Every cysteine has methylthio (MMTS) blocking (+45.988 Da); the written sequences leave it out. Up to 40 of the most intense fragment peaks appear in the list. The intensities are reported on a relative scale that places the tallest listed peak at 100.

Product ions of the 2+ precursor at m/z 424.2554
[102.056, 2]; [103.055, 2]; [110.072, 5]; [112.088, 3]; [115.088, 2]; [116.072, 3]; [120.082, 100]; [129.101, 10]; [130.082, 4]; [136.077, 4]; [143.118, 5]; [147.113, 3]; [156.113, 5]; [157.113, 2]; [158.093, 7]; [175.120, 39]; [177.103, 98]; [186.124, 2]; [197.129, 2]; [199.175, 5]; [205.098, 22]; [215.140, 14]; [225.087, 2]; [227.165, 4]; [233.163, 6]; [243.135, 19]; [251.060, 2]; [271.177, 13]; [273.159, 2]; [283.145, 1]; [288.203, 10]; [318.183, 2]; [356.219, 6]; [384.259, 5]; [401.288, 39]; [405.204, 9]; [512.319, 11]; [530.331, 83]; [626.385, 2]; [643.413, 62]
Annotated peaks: 175.120 [y1 +R], 288.203 [y2 +L], 401.288 [y3 +L], 530.331 [y4 +E], 643.413 [y5 +I], 205.098 [b2 +GF], 318.183 [b3 +I], 158.093 [y1-NH3], 271.177 [y2-NH3], 384.259 [y3-NH3], 512.319 [y4-H2O], 626.385 [y5-NH3], 177.103 [a2], 215.140 [internal-IE-CO], 243.135 [internal-IE], 356.219 [internal-IEL], 102.056 [imm(E)], 112.088 [imm(R-NH3)], 120.082 [imm(F)]
Top hit: GFIELLR
Conf.: 50%
Alternative assignments: GFLEIIR (prob. 50%)
The I/L forms fit the peaks equally well.
Precursor neutral mass: 846.496 Da

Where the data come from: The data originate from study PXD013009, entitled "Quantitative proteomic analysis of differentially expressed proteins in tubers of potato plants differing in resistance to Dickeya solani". In terms of species, the sample is from Solanum tuberosum. Recorded for this sample: material: tuber tissue. For digestion, trypsin was used. The data come from Q Exactive.